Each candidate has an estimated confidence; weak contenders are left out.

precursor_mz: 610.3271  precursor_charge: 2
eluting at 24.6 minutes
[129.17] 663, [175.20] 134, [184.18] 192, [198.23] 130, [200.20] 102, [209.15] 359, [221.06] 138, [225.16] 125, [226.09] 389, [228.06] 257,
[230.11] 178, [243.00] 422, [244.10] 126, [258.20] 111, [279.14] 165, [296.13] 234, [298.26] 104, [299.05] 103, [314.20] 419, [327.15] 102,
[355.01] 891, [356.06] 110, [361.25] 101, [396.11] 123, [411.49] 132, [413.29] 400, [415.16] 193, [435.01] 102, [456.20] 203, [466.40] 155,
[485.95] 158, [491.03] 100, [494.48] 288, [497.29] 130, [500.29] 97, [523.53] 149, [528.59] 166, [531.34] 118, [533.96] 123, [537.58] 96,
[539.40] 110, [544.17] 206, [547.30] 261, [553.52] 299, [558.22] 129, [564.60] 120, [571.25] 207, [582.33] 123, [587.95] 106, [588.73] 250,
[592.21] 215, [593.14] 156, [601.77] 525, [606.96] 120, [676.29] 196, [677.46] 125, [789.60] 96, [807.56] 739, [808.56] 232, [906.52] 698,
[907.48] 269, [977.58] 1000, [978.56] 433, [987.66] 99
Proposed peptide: NKAVMETLASR (99%)
Elemental formula: C50H90N16O17S; Theoretical neutral mass: 1218.6391 Da; Precursor mass error: +0.5 ppm; Matched intensity: 47%; Bonds covered: 7 of 10; Measured neutral mass: 1218.640 Da; Order not shown by the fragments: T7-S10
Annotated peaks:
m/z 175.20: y(1)
m/z 547.30: y(5)
m/z 676.29: y(6)
m/z 807.56: y(7)
m/z 906.52: y(8)
m/z 977.58: y(9)
m/z 553.52: y(10)²⁺
m/z 243.00: b(2)
m/z 314.20: b(3)
m/z 413.29: b(4)
m/z 544.17: b(5)
m/z 225.16: b(2)-H2O
m/z 226.09: b(2)-NH3
m/z 296.13: b(3)-H2O
m/z 396.11: b(4)-NH3
m/z 601.77: prec-H2O²⁺
m/z 808.56: y(7)+i
m/z 907.48: y(8)+i
m/z 978.56: y(9)+i

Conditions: Sample source (organism): Methylorubrum extorquens PA1. The sample: strain: PA1; material: bacterial cells. The protease used was trypsin. Mass spectrometer Orbitrap Fusion, fragmentation HCD. Expect fragment mass errors of up to 0.5 m/z.